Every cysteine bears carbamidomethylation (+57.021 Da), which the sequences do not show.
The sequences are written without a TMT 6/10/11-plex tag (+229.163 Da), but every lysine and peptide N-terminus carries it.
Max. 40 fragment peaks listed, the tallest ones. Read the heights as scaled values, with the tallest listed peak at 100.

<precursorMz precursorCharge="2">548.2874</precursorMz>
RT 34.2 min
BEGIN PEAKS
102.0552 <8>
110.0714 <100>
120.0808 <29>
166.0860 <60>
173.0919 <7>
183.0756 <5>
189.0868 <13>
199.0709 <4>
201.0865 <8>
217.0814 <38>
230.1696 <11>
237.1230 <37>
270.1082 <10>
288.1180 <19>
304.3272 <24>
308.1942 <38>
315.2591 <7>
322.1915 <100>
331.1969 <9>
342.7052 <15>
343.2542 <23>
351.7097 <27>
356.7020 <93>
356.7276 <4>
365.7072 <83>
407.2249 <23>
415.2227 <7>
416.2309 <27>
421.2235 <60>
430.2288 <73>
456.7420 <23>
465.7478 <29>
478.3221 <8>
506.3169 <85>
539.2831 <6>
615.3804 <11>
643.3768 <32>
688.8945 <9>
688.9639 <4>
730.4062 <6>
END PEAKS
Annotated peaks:
102.0552  immonium E
110.0714  immonium H
120.0808  immonium F
166.0860  y1
173.0919  internal EA-CO
183.0756  internal EA-H2O
189.0868  internal SE-CO
199.0709  internal SE-H2O
201.0865  internal EA
217.0814  internal SE
230.1696  cleaved tag
237.1230  y2
270.1082  internal SEA-H2O
288.1180  internal SEA
315.2591  a1
343.2542  b1
356.7020  b4-H2O++
365.7072  b4++
421.2235  b5-H2O++
430.2288  b5++
456.7420  b6-H2O++
465.7478  b6++
478.3221  a2
506.3169  b2
539.2831  precursor-H2O++
615.3804  a3
643.3768  b3
730.4062  b4
Hits:
* LYHSEAF [98%]
Modifications: only the fixed ones | Formula: C49[13C]4H75N10[15N]O14 | Theoretical neutral mass: 1094.5600 Da | Intensity explained: 76% | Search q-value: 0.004 | Measured neutral mass: 1094.560 Da

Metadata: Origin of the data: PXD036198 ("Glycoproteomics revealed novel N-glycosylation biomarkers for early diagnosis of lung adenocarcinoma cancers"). The sample is from Homo sapiens. The study asked whether plasma protein N-glycosylation sites can serve as biomarkers for early diagnosis of lung adenocarcinoma. Plasma from stage I lung adenocarcinoma patients and healthy controls was TMT-labelled, enriched for N-glycopeptides and analysed by LC-MS/MS. Only a few fraction runs of one multiplexed set are deposited here. Digestion of the proteins employed trypsin. Tandem mass spectra were obtained on Q Exactive HF by means of HCD fragmentation.